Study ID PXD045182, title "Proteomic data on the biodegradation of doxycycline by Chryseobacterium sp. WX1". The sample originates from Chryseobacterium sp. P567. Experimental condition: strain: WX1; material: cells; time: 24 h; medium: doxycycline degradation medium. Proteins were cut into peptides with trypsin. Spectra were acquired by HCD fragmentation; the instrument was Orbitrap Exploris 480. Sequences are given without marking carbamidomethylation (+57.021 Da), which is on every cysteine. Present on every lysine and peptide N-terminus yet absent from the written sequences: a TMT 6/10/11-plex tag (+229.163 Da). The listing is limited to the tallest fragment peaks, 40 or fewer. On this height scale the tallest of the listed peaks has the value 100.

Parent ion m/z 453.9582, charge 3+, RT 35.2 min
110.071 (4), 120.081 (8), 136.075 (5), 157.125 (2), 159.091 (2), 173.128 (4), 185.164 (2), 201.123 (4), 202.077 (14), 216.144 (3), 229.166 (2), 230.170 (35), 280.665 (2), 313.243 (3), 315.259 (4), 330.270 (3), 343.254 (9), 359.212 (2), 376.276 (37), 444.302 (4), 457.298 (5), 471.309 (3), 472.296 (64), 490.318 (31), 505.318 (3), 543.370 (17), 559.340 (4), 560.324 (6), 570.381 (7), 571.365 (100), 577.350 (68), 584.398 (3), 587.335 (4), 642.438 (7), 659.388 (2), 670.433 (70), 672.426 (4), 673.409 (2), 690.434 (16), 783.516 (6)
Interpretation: LEVVLSNK 99%
Mass error: -0.8 ppm
Explained intensity: 86%
Backbone bonds with an ion: 7 of 7
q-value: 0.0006
Neutral mass: 1358.853 Da
Order not shown by the fragments: none
Peak annotations: 173.128 int LS-CO, 201.123 int LS, 230.170 whole tag, 280.665 y(3)-NH3++, 315.259 a(1)+, 343.254 b(1)+, 376.276 y(1)+, 444.302 a(2)+, 472.296 b(2)+, 490.318 y(2)+, 543.370 a(3)+, 559.340 y(3)-H2O+, 560.324 y(3)-NH3+, 571.365 b(3)+, 577.350 y(3)+, 642.438 a(4)+, 670.433 b(4)+, 672.426 y(4)-H2O+, 673.409 y(4)-NH3+, 690.434 y(4)+, 783.516 b(5)+